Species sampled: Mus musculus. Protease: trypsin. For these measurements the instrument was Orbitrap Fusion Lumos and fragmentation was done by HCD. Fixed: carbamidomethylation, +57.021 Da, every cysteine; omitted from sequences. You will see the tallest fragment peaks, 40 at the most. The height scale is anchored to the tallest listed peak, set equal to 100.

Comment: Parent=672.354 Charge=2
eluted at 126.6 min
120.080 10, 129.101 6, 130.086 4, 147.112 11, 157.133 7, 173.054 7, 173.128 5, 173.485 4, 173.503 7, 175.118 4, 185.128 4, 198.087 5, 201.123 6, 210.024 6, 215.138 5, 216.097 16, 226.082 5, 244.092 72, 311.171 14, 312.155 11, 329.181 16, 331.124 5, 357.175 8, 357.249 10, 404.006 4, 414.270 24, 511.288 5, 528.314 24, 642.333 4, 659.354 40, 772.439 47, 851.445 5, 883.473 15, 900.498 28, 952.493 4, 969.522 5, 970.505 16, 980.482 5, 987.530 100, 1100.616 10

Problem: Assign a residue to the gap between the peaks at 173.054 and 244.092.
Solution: A residue mass of 71.037, that of alanine (A), matches the observed gap of 71.038.

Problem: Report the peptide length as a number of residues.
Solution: Number of residues: 13.

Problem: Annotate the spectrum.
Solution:
mz,ion
129.101,y1-H2O
130.086,y1-NH3
147.112,y1
157.133,int. AL-CO
173.054,b2
173.128,int. LS-CO
185.128,int. AL
201.123,int. LS
216.097,a3
226.082,b3-H2O
244.092,b3
329.181,a4
357.175,b4
357.249,y3
414.270,y4
511.288,y5-NH3
528.314,y5
642.333,y6-NH3
659.354,y6
772.439,y7
883.473,y8-NH3
900.498,y8
969.522,y9-H2O
970.505,y9-NH3
987.530,y9
1100.616,y10

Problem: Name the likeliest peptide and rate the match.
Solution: GDALSQLMNGPIK
Assignment confidence: confident
Next best: none found

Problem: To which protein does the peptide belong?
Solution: Retinoid-inducible serine carboxypeptidase (Scpep1, Q920A5), residues 306 to 318.

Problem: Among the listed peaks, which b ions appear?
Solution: b2, b3 and b4.

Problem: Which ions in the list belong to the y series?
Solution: y1, y3, y4, y5, y6, y7, y8, y9 and y10.